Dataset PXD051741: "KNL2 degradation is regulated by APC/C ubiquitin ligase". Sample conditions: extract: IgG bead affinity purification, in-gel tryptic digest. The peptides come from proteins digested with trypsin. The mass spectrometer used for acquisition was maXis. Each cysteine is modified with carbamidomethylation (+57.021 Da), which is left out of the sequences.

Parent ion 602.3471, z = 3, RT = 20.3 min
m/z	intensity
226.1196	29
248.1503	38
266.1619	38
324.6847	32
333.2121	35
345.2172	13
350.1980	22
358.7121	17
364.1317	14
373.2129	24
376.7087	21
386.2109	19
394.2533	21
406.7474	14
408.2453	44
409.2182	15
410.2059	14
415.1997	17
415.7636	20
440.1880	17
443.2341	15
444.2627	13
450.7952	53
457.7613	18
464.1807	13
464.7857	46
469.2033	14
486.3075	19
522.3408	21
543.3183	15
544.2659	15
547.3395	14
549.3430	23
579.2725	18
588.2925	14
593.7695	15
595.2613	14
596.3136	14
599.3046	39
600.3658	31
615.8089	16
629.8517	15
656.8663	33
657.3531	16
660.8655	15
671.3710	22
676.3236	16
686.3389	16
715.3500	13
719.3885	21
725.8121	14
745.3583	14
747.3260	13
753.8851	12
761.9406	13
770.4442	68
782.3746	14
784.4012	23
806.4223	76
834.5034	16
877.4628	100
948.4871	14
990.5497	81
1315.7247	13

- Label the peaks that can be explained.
  333.2121: y3 | 547.3395: y5 | 719.3885: y7 | 806.4223: y8 | 877.4628: y9 | 990.5497: y10 | 770.4442: y15++ | 834.5034: y16++ | 266.1619: b2 | 358.7121: b6++ | 408.2453: b7++ | 464.7857: b8++ | 629.8517: b12++ | 761.9406: y15-NH3++ | 248.1503: b2-H2O | 350.1980: b6-NH3++ | 671.3710: b13-H2O++ | 226.1196: int. PQ

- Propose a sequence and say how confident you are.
  HKPKPQVLASGDTLSVK
Est. probability: 0.99

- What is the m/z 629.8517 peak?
  Identity of m/z 629.8517: b12++ - the first 12 residues (HKPKPQVLASGD), charge 2+.

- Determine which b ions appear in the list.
  b2, b6, b7, b8 and b12.

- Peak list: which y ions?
  y3, y5, y7, y8, y9, y10, y15 and y16.